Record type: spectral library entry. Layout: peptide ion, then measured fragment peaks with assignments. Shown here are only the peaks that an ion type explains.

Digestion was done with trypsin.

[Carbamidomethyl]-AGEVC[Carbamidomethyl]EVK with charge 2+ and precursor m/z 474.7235
101.072   639 a1
158.093   174 a2
186.086   260 b2
246.185   257 y2
315.128   210 b3
389.148   174 int EVC[Carbamidomethyl]
535.242   777 y4
634.311   421 y5
703.279   143 b6
763.367   491 y6
802.322   104 b7
820.381   999 y7
Match confidence: highly likely

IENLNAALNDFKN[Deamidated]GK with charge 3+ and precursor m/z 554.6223
120.081   999 immonium F
129.102   735 y1-H2O
130.086   490 y1-NH3
147.113   631 y1
204.135   288 y2
215.139   695 a2
243.134   288 b2
319.161   387 y3
346.175   207 y6-H2O²⁺
357.176   233 b3
471.220   106 int ENLN
823.391   329 y7
936.473   254 y8
1007.517   202 y9
Match confidence: almost certain

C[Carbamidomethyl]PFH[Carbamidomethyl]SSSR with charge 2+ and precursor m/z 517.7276
110.071   41 immonium H
112.087   99 immonium R-NH3
120.081   241 immonium F
133.043   412 a1
158.092   46 y1-NH3
175.119   297 y1
230.095   213 a2
240.080   128 b2-H2O
245.126   105 y2-NH3
258.090   125 b2
262.151   80 y2
306.646   154 y5-H2O²⁺
315.651   888 y5²⁺
349.184   161 y3
389.185   566 y6²⁺
405.158   453 b3
418.204   85 y4-H2O
428.707   83 y7-H2O²⁺
436.215   999 y4
437.711   670 y7²⁺
508.721   454 p-H2O²⁺
509.214   980 p-NH3²⁺
612.284   46 y5-H2O
613.271   49 y5-NH3
630.294   879 y5
777.363   560 y6
874.413   125 y7
Match confidence: highly likely